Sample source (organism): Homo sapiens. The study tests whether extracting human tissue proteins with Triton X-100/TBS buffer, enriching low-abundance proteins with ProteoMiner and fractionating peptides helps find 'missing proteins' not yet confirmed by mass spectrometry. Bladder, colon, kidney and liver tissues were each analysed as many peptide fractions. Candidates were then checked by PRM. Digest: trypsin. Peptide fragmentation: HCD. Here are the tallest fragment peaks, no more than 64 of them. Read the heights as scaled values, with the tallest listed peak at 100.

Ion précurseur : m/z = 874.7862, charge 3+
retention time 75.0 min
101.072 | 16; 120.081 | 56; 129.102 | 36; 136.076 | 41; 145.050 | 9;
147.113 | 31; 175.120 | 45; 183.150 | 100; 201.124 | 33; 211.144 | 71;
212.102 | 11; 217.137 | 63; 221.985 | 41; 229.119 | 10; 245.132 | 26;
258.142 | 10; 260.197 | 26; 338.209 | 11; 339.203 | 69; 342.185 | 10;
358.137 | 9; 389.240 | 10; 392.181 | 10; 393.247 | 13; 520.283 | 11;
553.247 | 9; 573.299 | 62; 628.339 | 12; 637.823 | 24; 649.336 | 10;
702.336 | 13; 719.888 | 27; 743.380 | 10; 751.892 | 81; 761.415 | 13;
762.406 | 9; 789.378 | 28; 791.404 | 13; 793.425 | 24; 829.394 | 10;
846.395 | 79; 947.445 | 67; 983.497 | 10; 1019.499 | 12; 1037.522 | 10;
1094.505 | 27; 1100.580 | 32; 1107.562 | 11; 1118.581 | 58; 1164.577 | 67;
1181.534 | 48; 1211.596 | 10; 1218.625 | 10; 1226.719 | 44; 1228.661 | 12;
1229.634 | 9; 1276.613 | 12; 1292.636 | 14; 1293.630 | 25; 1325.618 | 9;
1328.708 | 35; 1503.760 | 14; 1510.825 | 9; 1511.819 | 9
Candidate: VGEALVSHPEVPLISFTGSQ(+0.98)PTAER [very strong]
Elemental formula: C116H184N30O39
Bond coverage: 12 of 24
Stretches of unproven order: V1-H8, P9-E10, P12-L13, P21-E24
Assigned peaks:
101.072 | 16 <unknown>; 120.081 | 56 <immonium F>; 129.102 | 36 <a_2>; 136.076 | 41 <unknown>; 145.050 | 9 <unknown>;
147.113 | 31 <unknown>; 175.120 | 45 <y_1>; 183.150 | 100 <unknown>; 201.124 | 33 <unknown>; 211.144 | 71 <unknown>;
212.102 | 11 <unknown>; 217.137 | 63 <unknown>; 221.985 | 41 <unknown>; 229.119 | 10 <unknown>; 245.132 | 26 <unknown>;
258.142 | 10 <a_3>; 260.197 | 26 <unknown>; 338.209 | 11 <unknown>; 339.203 | 69 <unknown>; 342.185 | 10 <unknown>;
358.137 | 9 <unknown>; 389.240 | 10 <unknown>; 392.181 | 10 <unknown>; 393.247 | 13 <unknown>; 520.283 | 11 <unknown>;
553.247 | 9 <unknown>; 573.299 | 62 <y_5>; 628.339 | 12 <unknown>; 637.823 | 24 <unknown>; 649.336 | 10 <unknown>;
702.336 | 13 <y_6>; 719.888 | 27 <unknown>; 743.380 | 10 <unknown>; 751.892 | 81 <unknown>; 761.415 | 13 <unknown>;
762.406 | 9 <unknown>; 789.378 | 28 <y_7>; 791.404 | 13 <unknown>; 793.425 | 24 <b_8>; 829.394 | 10 <unknown>;
846.395 | 79 <y_8>; 947.445 | 67 <y_9>; 983.497 | 10 <unknown>; 1019.499 | 12 <b_10>; 1037.522 | 10 <unknown>;
1094.505 | 27 <y_10>; 1100.580 | 32 <b_11-H2O>; 1107.562 | 11 <unknown>; 1118.581 | 58 <b_11>; 1164.577 | 67 <unknown>;
1181.534 | 48 <y_11>; 1211.596 | 10 <unknown>; 1218.625 | 10 <unknown>; 1226.719 | 44 <unknown>; 1228.661 | 12 <unknown>;
1229.634 | 9 <unknown>; 1276.613 | 12 <y_12-H2O>; 1292.636 | 14 <unknown>; 1293.630 | 25 <unknown>; 1325.618 | 9 <unknown>;
1328.708 | 35 <b_13>; 1503.760 | 14 <unknown>; 1510.825 | 9 <b_15-H2O>; 1511.819 | 9 <b_15-H2O 13C>